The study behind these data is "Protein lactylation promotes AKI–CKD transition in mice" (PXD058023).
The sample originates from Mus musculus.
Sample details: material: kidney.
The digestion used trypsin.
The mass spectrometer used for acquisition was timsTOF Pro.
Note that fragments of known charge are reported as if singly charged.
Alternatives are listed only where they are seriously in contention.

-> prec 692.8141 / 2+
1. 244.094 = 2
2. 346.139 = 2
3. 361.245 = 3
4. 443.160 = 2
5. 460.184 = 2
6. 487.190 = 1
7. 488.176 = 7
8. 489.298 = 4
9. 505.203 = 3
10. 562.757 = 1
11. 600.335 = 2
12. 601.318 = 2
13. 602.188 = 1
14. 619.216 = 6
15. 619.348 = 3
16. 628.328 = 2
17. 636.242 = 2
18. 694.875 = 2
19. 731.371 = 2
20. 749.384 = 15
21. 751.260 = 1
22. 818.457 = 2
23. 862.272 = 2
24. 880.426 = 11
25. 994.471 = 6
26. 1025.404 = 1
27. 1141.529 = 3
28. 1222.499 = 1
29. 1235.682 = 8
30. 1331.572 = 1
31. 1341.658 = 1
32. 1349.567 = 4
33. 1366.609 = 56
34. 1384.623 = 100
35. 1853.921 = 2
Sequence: QDFNMMEQK[+86.0368]K [0.90]
Formula: C58H93N15O20S2
Calculated mass: 1383.6163 Da
Share of listed intensity explained: 64%
Bond coverage: 6 of 9
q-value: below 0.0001
Protein match: Alpha-adducin (Add1, Q9QYC0)
Location: 47-56
Measured neutral mass: 1383.614 Da
Order taken from the database: Q1-D2, M6-E7, K9-K10
Ions assigned:
1. 244.094 = 2 <b2>
2. 346.139 = 2 <unknown>
3. 361.245 = 3 <y2>
4. 443.160 = 2 <unknown>
5. 460.184 = 2 <unknown>
6. 487.190 = 1 <b4-H2O>
7. 488.176 = 7 <b4-NH3>
8. 489.298 = 4 <y3>
9. 505.203 = 3 <b4>
10. 562.757 = 1 <y8-NH3^2>
11. 600.335 = 2 <y4-H2O>
12. 601.318 = 2 <y4-NH3>
13. 602.188 = 1 <unknown>
14. 619.216 = 6 <b5-NH3>
15. 619.348 = 3 <unknown>
16. 628.328 = 2 <unknown>
17. 636.242 = 2 <b5>
18. 694.875 = 2 <unknown>
19. 731.371 = 2 <y5-H2O>
20. 749.384 = 15 <y5>
21. 751.260 = 1 <unknown>
22. 818.457 = 2 <unknown>
23. 862.272 = 2 <unknown>
24. 880.426 = 11 <y6>
25. 994.471 = 6 <y7>
26. 1025.404 = 1 <unknown>
27. 1141.529 = 3 <y8>
28. 1222.499 = 1 <unknown>
29. 1235.682 = 8 <unknown>
30. 1331.572 = 1 <unknown>
31. 1341.658 = 1 <unknown>
32. 1349.567 = 4 <unknown>
33. 1366.609 = 56 <unknown>
34. 1384.623 = 100 <prec>
35. 1853.921 = 2 <unknown>